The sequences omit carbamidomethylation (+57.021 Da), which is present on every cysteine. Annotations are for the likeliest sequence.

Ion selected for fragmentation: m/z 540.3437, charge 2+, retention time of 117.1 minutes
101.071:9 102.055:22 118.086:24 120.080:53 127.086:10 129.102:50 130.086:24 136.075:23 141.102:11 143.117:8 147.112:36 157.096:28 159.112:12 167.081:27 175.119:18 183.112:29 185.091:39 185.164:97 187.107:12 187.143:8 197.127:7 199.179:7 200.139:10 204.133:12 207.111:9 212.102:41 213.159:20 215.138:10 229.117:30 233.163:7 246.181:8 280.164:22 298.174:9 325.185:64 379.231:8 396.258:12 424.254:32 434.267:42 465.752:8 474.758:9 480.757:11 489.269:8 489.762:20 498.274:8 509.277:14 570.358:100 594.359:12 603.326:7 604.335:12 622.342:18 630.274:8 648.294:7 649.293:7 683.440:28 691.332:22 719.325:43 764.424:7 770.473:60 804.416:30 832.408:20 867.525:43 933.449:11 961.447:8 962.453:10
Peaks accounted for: 147.11 is y1; 246.18 is y2; 570.36 is y5; 683.44 is y6; 770.47 is y7; 867.53 is y8; 434.27 is y8²⁺; 213.16 is b2; 129.10 is y1-H2O; 130.09 is y1-NH3; 379.23 is b4-H2O; 185.16 is a2; 280.16 is internal PSL-H2O; 298.17 is internal PSL; 325.19 is internal LPN; 424.25 is internal PNLV
Possible identities:
  LVPSLPNLVK - near certain
Modifications: none | Chemical formula: C51H90N12O13 | Calculated mass: 1078.6750 Da | Explained intensity: 45% | Bond coverage: 6 of 9 | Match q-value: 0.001 | Protein's organism: Homo sapiens | Measured neutral mass: 1078.673 Da

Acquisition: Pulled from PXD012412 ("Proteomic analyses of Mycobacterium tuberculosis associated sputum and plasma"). The study covers Mycobacterium tuberculosis and Homo sapiens. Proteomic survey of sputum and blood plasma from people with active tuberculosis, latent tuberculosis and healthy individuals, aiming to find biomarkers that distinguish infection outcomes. The sample: extract: FASP tryptic digest. Protease: trypsin. The spectra come from Q Exactive, and fragmentation was by HCD.